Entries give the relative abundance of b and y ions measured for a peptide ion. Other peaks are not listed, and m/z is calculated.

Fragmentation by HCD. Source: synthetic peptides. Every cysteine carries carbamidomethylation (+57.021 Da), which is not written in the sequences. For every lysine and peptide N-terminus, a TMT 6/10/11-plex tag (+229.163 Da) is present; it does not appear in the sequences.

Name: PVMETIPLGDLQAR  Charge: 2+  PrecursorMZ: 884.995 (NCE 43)
175.119	64	y1
246.156	13	y2
327.223	8	b1
374.215	10	y3
426.291	59	b2
487.299	100	y4
557.332	26	b3
602.326	4	y5
686.374	39	b4
772.431	2	y7
787.422	34	b5
869.484	16	y8
900.506	10	b6
982.568	3	y9
1083.616	5	y10
1212.658	3	y11
1282.691	1	b10
1343.699	2	y12

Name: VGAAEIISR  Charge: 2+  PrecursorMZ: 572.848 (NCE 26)
175.119	49	y1
262.151	7	y2
329.239	58	b1
375.235	3	y3
386.260	9	b2
457.297	10	b3
488.319	60	y4
528.334	9	b4
617.362	5	y5
657.377	100	b5
688.399	8	y6
759.436	8	y7
770.461	65	b6
816.457	84	y8
883.545	40	b7
970.577	35	b8

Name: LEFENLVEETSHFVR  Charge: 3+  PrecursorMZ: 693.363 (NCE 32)
175.119	8	y1
274.187	4	y2
279.661	4	y4++
323.177	3	y5++
343.254	3	b1
373.701	6	y6++
421.256	10	y3
438.222	4	y7++
472.297	13	b2
502.743	10	y8++
552.278	10	y9++
558.315	11	y4
608.820	2	y10++
619.365	21	b3
645.347	18	y5
665.841	1	y11++
746.394	27	y6
748.408	33	b4
829.417	1	b12++
862.451	100	b5
875.437	31	y7
902.951	2	b13++
952.486	2	b14++
975.535	51	b6
1004.480	82	y8
1074.603	10	b7
1103.548	27	y9
1203.646	4	b8
1216.632	2	y10
1332.688	2	b9

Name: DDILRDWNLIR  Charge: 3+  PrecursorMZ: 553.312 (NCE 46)
175.119	59	y1
288.203	8	y2
345.197	17	b1
401.287	8	y3
421.750	4	b5++
460.224	100	b2
479.264	23	b6++
486.772	1	y7++
515.330	12	y4
543.314	3	y8++
572.303	7	b7++
573.308	32	b3
599.856	8	y9++
629.325	26	b8++
657.370	5	y10++
685.867	1	b9++
686.392	10	b4
701.409	24	y5
816.436	13	y6
957.520	1	b6
1257.642	1	b8

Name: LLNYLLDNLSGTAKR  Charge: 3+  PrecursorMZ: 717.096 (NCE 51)
175.119	30	y1
302.211	1	y3++
343.254	64	b1
456.338	42	b2
532.377	2	y2
538.325	2	y8++
570.381	100	b3
603.414	2	y3
704.462	2	y4
733.445	37	b4
761.483	4	y5
846.529	9	b5
848.515	7	y6
959.613	1	b6
961.599	2	y7
1074.640	3	b7
1075.642	6	y8
1190.669	2	y9
1303.753	1	y10